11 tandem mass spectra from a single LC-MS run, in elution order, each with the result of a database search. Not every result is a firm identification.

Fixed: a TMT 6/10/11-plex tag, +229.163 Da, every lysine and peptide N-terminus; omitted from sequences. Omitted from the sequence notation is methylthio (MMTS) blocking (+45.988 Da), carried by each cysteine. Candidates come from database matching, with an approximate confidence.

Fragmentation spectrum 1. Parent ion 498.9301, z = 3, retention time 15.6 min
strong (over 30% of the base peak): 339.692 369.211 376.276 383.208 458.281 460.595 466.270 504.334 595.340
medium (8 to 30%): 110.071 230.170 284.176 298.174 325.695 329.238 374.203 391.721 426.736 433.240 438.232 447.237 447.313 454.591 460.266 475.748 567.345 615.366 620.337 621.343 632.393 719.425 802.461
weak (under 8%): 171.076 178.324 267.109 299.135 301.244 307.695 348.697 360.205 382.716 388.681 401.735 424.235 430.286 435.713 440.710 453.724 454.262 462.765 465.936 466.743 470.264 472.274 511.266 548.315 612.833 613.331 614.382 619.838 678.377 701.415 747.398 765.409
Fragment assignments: 376.276 is y1; 447.313 is y2; 504.334 is y3; 632.393 is y4; 719.425 is y5; 329.238 is b1; 458.281 is b2; 595.340 is b3; 298.174 is b3^2; 388.681 is b4^2; 614.382 is y4-H2O; 615.366 is y4-NH3; 701.415 is y5-H2O; 802.461 is y6-H3PO4; 401.735 is y6-H3PO4^2; 470.264 is y7-H3PO4^2; 678.377 is b4-H3PO4; 339.692 is b4-H3PO4^2; 765.409 is b5-H3PO4; 383.208 is b5-H3PO4^2; 447.237 is b6-H3PO4^2; 475.748 is b7-H3PO4^2; 511.266 is b8-H3PO4^2; 301.244 is a1; 430.286 is a2; 567.345 is a3; 466.270 is precursor-H3PO4^3; 267.109 is internal EH; 110.071 is Imm-H; 230.170 is cleaved tag
Hits:
1. VEHT[+79.9663]SQGAK: 85%
2. VEHTS[+79.9663]QGAK: 10%
The peaks do not settle the modification site.
Elemental formula: C55[13C]8H106N15[15N]2O22P; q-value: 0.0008

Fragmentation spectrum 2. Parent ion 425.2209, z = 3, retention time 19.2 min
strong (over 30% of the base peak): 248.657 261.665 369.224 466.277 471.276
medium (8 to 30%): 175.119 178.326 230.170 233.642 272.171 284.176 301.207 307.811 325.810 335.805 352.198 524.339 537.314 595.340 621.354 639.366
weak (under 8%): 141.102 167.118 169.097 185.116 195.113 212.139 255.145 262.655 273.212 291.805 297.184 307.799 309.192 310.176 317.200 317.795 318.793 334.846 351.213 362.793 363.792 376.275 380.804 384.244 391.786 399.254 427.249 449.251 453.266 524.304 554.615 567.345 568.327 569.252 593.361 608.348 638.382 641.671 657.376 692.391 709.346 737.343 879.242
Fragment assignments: 175.119 is y1; 272.171 is y2; 369.224 is y3; 185.116 is y3^2; 466.277 is y4; 233.642 is y4^2; 537.314 is y5; 608.348 is y6; 301.207 is b1; 569.252 is b3; 737.343 is b5; 255.145 is y2-NH3; 351.213 is y3-H2O; 352.198 is y3-NH3; 449.251 is y4-NH3; 384.244 is b2-H2O; 471.276 is b3-H3PO4; 568.327 is b4-H3PO4; 639.366 is b5-H3PO4; 273.212 is a1; 709.346 is a5; 141.102 is internal PA-CO; 167.118 is internal PP-CO; 169.097 is internal PA; 195.113 is internal PP; 230.170 is cleaved tag
Hits:
1. ATS[+79.9663]PAAPPPR: 70%
2. AT[+79.9663]SPAAPPPR: 25%
The peaks do not settle the modification site.
Protein match: Synemin (Synm, Q70IV5)

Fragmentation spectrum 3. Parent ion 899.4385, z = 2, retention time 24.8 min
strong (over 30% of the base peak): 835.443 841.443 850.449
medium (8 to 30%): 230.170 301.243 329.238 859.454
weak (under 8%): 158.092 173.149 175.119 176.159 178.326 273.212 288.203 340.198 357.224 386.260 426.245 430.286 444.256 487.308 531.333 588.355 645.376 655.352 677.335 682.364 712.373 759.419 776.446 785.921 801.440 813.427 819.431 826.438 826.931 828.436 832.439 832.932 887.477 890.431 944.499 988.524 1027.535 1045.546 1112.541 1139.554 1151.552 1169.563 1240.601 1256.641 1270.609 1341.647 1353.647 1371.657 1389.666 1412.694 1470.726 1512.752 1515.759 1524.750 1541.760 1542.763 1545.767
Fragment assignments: 175.119 is y1; 288.203 is y2; 329.238 is b1; 430.286 is b2; 531.333 is b3; 588.355 is b4; 645.376 is b5; 759.419 is b6; 887.477 is b7; 988.524 is b8; 1045.546 is b9; 1256.641 is b11; 158.092 is y1-NH3; 357.224 is y3-H3PO4; 444.256 is y4-H3PO4; 655.352 is y6-H3PO4; 712.373 is y7-H3PO4; 813.427 is y8-H3PO4; 1112.541 is y11-H3PO4; 1169.563 is y12-H3PO4; 1270.609 is y13-H3PO4; 1371.657 is y14-H3PO4; 1027.535 is b9-H2O; 1412.694 is b13-H3PO4; 301.243 is a1; 850.449 is precursor-H3PO4^2; 890.431 is precursor-H2O^2; 230.170 is cleaved tag
Hits:
1. VTTGGNQTGPNSS[+79.9663]IR: 85%
2. VTTGGNQTGPNS[+79.9663]SIR: 10%
The peaks do not settle the modification site.
Elemental formula: C67[13C]4H122N22[15N]O29P; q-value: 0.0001; Protein match: Mitochondrial antiviral-signaling protein (Mavs, Q8VCF0)

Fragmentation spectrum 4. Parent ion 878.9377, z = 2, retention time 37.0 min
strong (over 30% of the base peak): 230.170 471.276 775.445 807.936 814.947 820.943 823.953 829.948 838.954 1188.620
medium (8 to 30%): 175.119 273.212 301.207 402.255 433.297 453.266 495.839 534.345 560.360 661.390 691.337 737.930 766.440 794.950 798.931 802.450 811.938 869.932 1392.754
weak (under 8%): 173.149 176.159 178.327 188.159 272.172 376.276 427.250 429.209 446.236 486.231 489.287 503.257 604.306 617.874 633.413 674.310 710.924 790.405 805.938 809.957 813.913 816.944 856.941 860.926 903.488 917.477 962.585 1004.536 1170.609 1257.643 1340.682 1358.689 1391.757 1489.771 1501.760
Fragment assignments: 175.119 is y1; 446.236 is y4; 503.257 is y5; 604.306 is y6; 691.337 is y7; 790.405 is y8; 903.488 is y9; 1004.536 is y10; 1188.620 is y12; 301.207 is b1; 402.255 is b2; 429.209 is y4-NH3; 486.231 is y5-NH3; 674.310 is y7-NH3; 1170.609 is y12-H2O; 1257.643 is y13-H3PO4; 1358.689 is y14-H3PO4; 471.276 is b3-H3PO4; 273.212 is a1; 829.948 is precursor-H3PO4^2; 869.932 is precursor-H2O^2; 230.170 is cleaved tag
Hits:
1. ATS[+79.9663]PSTLVSTGPSSR: 95%
Elemental formula: C67[13C]4H123N19[15N]O29P; Protein match: Microtubule-associated protein 4 (Map4, P27546)

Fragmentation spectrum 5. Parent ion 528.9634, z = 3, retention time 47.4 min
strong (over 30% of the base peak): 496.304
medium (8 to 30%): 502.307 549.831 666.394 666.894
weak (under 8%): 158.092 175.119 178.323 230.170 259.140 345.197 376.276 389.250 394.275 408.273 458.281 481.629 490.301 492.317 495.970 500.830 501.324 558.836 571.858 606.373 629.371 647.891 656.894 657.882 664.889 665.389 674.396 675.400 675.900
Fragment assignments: 175.119 is y1; 389.250 is y3; 345.197 is b1; 458.281 is b2; 408.273 is b3^2; 158.092 is y1-NH3; 259.140 is y2-NH3; 571.858 is y8-H3PO4^2; 492.317 is b5-H3PO4^2; 549.831 is b6-H3PO4^2; 606.373 is b7-H3PO4^2; 656.894 is b8-H3PO4^2; 496.304 is precursor-H3PO4^3; 230.170 is cleaved tag
Hits:
1. DLKVS[+79.9663]DITR: 98%
Elemental formula: C60[13C]8H120N15[15N]2O23P; Protein match: Titin (Ttn, A2ASS6)

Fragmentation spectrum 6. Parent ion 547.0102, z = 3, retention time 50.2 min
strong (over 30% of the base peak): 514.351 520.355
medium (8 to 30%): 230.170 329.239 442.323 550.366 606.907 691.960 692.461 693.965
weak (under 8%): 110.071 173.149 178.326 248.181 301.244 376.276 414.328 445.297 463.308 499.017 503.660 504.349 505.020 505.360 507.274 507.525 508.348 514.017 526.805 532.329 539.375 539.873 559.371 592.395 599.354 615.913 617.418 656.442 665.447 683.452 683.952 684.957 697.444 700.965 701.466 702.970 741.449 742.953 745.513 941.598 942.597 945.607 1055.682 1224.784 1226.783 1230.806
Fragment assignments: 376.276 is y1; 463.308 is y2; 599.354 is y6^2; 329.239 is b1; 442.323 is b2; 539.375 is b3; 505.360 is b5^2; 445.297 is y2-H2O; 532.329 is y3-H3PO4; 550.366 is y6-H3PO4^2; 606.907 is y7-H3PO4^2; 539.873 is b6-H3PO4^2; 301.244 is a1; 414.328 is a2; 514.351 is precursor-H3PO4^3; 230.170 is cleaved tag
Hits:
1. VLPLKS[+79.9663]SK: 99%
Elemental formula: C64[13C]12H135N13[15N]3O20P; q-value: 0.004; Protein match: Junctophilin-2 (Jph2, Q9ET78)

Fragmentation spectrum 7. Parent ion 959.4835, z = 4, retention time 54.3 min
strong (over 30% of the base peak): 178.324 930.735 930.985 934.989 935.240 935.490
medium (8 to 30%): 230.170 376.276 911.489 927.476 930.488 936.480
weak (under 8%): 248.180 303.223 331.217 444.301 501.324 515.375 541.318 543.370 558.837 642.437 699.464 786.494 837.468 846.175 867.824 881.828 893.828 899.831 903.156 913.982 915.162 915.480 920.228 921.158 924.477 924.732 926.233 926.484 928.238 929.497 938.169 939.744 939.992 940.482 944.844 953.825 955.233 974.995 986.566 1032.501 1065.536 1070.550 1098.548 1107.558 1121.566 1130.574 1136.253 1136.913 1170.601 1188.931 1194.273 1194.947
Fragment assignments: 376.276 is y1; 501.324 is y6^2; 558.837 is y7^2; 837.468 is y12^2; 331.217 is b1; 444.301 is b2; 543.370 is b3; 642.437 is b4; 699.464 is b5; 786.494 is b6; 986.566 is b8; 940.482 is b16^2; 929.497 is y14-H3PO4^2; 974.995 is b17-H3PO4^2; 1032.501 is b18-H3PO4^2; 303.223 is a1; 515.375 is a3; 934.989 is precursor-H3PO4^4; 955.233 is precursor-NH3^4; 230.170 is cleaved tag; 935.240 is precursor-H3PO4^4 isotope; 935.490 is precursor-H3PO4^4 2nd isotope
Hits:
1. TLVVGSAESYTSRPSDS[+79.9663]DVSLEEDREALRK: 80%

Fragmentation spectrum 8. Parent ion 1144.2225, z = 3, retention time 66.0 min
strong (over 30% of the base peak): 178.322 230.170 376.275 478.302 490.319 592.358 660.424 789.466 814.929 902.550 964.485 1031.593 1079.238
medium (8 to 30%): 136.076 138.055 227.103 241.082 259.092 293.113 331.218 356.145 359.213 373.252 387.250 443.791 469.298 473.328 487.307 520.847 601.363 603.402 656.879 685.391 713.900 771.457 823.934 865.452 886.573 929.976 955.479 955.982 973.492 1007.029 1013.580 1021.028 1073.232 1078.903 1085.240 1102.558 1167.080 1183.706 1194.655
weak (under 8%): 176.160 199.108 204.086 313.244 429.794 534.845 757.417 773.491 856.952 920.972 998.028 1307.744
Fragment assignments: 376.275 is y1; 490.319 is y2; 603.402 is y3; 660.424 is y4; 789.466 is y5; 902.550 is y6; 1031.593 is y7; 1194.655 is y8; 1307.744 is y9; 359.213 is b1; 773.491 is b3; 387.250 is b3^2; 886.573 is b4; 443.791 is b4^2; 771.457 is y5-H2O; 1013.580 is y7-H2O; 478.302 is b5-H3PO4^2; 534.845 is b6-H3PO4^2; 1183.706 is b7-H3PO4; 592.358 is b7-H3PO4^2; 656.879 is b8-H3PO4^2; 685.391 is b9-H3PO4^2; 713.900 is b10-H3PO4^2; 757.417 is b11-H3PO4^2; 814.929 is b12-H3PO4^2; 865.452 is b13-H3PO4^2; 929.976 is b14-H3PO4^2; 331.218 is a1; 293.113 is internal YE; 136.076 is Imm-Y; 230.170 is cleaved tag
Hits:
1. EGKLS[+79.9663]LDEGGSDTES[+79.9663]LYEIEGLNK: 95%
Elemental formula: C133[13C]12H237N30[15N]3O57P2; Protein match: Voltage-dependent L-type calcium channel subunit alpha-1S (Cacna1s, Q02789)

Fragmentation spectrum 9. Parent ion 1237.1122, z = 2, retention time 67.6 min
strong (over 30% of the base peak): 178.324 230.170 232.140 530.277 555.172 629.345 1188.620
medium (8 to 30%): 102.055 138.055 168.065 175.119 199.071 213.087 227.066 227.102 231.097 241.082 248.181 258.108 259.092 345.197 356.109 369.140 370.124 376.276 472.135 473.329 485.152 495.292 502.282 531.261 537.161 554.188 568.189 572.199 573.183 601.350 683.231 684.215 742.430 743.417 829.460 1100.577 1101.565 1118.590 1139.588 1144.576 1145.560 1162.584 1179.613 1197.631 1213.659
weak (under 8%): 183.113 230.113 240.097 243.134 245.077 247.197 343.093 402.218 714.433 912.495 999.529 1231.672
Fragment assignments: 175.119 is y1; 232.140 is y2; 345.197 is b1; 402.218 is b2; 530.277 is b3; 629.345 is b4; 742.430 is b5; 829.460 is b6; 1118.590 is b9; 1231.672 is b10; 1144.576 is y11-H3PO4; 912.495 is b7-H2O; 999.529 is b8-H2O; 1100.577 is b9-H2O; 1101.565 is b9-NH3; 1213.659 is b10-H2O; 502.282 is a3; 601.350 is a4; 714.433 is a5; 495.292 is internal PGVQI; 230.170 is cleaved tag
Hits:
1. DGQVISTSTLPGVQISFS[+79.9663]DGR: 45%
2. DGQVISTSTLPGVQIS[+79.9663]FSDGR: 40%
3. DGQVISTS[+79.9663]TLPGVQISFSDGR: 5%
The peaks do not settle the modification site.
Protein match: Titin (Ttn, A2ASS6)

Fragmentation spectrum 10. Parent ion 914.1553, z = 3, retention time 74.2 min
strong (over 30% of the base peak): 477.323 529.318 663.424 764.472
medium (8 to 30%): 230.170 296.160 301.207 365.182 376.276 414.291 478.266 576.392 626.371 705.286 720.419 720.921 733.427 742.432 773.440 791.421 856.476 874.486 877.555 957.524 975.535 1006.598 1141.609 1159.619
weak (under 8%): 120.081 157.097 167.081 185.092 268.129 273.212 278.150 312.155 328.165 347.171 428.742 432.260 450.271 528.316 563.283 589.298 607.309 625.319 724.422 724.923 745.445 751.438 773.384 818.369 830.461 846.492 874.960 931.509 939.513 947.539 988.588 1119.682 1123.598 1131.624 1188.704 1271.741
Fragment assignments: 376.276 is y1; 477.323 is y2; 576.392 is y3; 663.424 is y4; 764.472 is y5; 877.555 is y6; 1006.598 is y7; 1119.682 is y8; 791.421 is y12^2; 301.207 is b1; 414.291 is b2; 529.318 is b3; 626.371 is b4; 773.440 is b5; 874.486 is b6; 975.535 is b7; 1159.619 is b9; 988.588 is y7-H2O; 1188.704 is y9-H3PO4; 742.432 is y12-H3PO4^2; 856.476 is b6-H2O; 957.524 is b7-H2O; 1141.609 is b9-H2O; 273.212 is a1; 745.445 is a5; 846.492 is a6; 947.539 is a7; 1131.624 is a9; 157.097 is internal PS-CO; 167.081 is internal PS-H2O; 185.092 is internal PS; 278.150 is internal PPT-H2O; 296.160 is internal PPT; 705.286 is internal PPTS[+79.9663]LE; 120.081 is Imm-F; 230.170 is cleaved tag
Hits:
1. ALDPFTTPSPPTS[+79.9663]LEITSVTK: 85%
2. ALDPFTTPSPPT[+79.9663]SLEITSVTK: 10%
The peaks do not settle the modification site.
Elemental formula: C115[13C]8H201N24[15N]2O41P; Protein match: Titin (Ttn, A2ASS6)

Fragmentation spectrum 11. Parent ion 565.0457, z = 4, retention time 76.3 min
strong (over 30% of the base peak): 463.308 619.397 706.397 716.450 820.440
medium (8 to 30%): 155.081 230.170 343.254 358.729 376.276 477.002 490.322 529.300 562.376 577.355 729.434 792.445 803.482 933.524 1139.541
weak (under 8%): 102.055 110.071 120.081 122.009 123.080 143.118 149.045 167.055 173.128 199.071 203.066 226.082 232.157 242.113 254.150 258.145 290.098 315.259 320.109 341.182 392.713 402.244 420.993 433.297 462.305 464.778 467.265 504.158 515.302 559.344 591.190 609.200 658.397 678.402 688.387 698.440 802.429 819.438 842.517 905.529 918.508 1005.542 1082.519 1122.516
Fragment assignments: 376.276 is y1; 463.308 is y2; 232.157 is y2^2; 562.376 is y3; 619.397 is y4; 716.450 is y5; 358.729 is y5^2; 803.482 is y6; 402.244 is y6^2; 918.508 is y7; 1005.542 is y8; 343.254 is b1; 490.322 is b2; 577.355 is b3; 706.397 is b4; 820.440 is b5; 933.524 is b6; 1082.519 is b7; 1139.541 is b8; 698.440 is y5-H2O; 559.344 is b3-H2O; 688.387 is b4-H2O; 802.429 is b5-H2O; 1122.516 is b8-NH3; 315.259 is a1; 678.402 is a4; 792.445 is a5; 905.529 is a6; 155.081 is internal PG; 203.066 is internal SD; 242.113 is internal SPG; 254.150 is internal PGV; 258.145 is internal GLS; 290.098 is internal SDS; 320.109 is internal ICG; 341.182 is internal SPGV; 102.055 is Imm-E; 120.081 is Imm-F; 230.170 is cleaved tag
Hits:
1. IFSENICGLSDSPGVSK: 99%
Elemental formula: C92[13C]8H163N21[15N]2O31S2; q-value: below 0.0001; Protein match: Myosin-binding protein C, fast-type (Mybpc2, Q5XKE0)

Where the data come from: Species: Mus musculus. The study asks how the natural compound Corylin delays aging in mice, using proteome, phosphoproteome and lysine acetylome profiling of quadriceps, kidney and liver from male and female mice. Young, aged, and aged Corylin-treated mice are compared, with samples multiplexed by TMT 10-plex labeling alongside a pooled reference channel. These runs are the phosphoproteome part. The sample: strain: C57BL/6J; material: quadriceps muscle; extract: TiO2 phosphopeptide enrichment (acetyl-lysine flow-through); sex: male; mixed groups: young, aged, aged + Corylin, pooled reference. Proteolytic enzyme: trypsin. Spectra were acquired on Orbitrap Fusion Lumos.